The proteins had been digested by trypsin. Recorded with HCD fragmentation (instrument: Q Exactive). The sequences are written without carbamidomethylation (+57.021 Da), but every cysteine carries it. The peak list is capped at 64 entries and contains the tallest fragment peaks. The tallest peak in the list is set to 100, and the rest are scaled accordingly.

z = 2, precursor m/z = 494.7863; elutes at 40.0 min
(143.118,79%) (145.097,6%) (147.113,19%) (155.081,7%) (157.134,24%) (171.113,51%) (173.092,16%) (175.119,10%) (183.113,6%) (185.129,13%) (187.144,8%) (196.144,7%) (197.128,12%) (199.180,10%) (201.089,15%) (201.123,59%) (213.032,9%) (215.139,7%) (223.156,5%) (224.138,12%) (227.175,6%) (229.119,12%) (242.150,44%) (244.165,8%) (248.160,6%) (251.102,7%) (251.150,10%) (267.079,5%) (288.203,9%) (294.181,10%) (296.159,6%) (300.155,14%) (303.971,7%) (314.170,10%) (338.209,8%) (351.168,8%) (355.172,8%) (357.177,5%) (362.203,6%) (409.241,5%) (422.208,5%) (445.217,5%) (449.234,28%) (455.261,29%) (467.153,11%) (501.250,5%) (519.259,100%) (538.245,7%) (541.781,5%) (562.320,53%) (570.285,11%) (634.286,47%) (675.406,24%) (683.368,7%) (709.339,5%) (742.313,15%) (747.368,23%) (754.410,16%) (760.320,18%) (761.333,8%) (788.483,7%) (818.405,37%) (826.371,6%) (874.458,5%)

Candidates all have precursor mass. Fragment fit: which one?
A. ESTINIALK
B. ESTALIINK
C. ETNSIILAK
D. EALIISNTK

D (EALIISNTK).

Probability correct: 99%
Interpreted peaks: 147.113 (y_1+), 248.160 (y_2+), 362.203 (y_3+), 449.234 (y_4+), 562.320 (y_5+), 675.406 (y_6+), 338.209 (y_6++), 788.483 (y_7+), 201.089 (b_2+), 314.170 (b_3+), 296.159 (b_3-H2O+), 409.241 (b_4-H2O+), 173.092 (a_2+)
Probable co-eluting peptide: GIALDPAM(ox)GK, 2+, precursor 494.76. Ions: 171.113 (b_2+), 242.150 (b_3+), 351.168 (y_3+), 422.208 (y_4+), 519.259 (y_5+), 634.286 (y_6+), 747.368 (y_7+), 818.405 (y_8+)